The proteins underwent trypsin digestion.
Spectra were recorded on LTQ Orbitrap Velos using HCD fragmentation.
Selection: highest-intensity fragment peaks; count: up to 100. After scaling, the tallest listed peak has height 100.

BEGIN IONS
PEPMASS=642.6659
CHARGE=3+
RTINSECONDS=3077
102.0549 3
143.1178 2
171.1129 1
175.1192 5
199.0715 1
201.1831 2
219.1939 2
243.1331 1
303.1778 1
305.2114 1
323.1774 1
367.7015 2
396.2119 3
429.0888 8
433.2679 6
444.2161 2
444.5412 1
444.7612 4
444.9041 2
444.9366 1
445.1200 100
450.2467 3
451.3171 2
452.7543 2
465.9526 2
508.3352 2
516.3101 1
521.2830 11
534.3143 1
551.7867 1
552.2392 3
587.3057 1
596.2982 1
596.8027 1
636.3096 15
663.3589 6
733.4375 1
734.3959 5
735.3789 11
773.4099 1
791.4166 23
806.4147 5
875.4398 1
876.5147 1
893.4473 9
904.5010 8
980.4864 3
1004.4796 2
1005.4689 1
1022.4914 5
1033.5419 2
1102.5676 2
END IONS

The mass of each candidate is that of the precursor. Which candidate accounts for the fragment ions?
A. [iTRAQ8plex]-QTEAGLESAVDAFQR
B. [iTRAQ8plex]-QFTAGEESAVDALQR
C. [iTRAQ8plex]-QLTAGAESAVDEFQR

The peptide is [iTRAQ8plex]-QTEAGLESAVDAFQR (A). In terms of matched b and y ions, the counts are 17 for A, 3 for B and 4 for C.

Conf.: confident, 99%
Annotated peaks: b5 (791.42) | y5 (636.31) | y6 (735.38) | y4 (521.28) | y8 (893.45) | b6 (904.50) | b3 (663.36) | b1 (433.27) | y7 (806.41) | b4 (734.40) | y1 (175.12) | y9 (1022.49) | y3 (450.25) | imm(E) (102.05) | b7 (1033.54) | int. GL-CO (143.12) | b8-H2O (1102.57) | y9-H2O (1004.48) | y9-NH3 (1005.47) | whole tag (305.21) | int. GL (171.11) | b5-H2O (773.41) | b2 (534.31) | y2 (303.18) | a6 (876.51) | b2-H2O (516.31) | y11(2+) (596.80) | y8-H2O (875.44) | int. LE (243.13)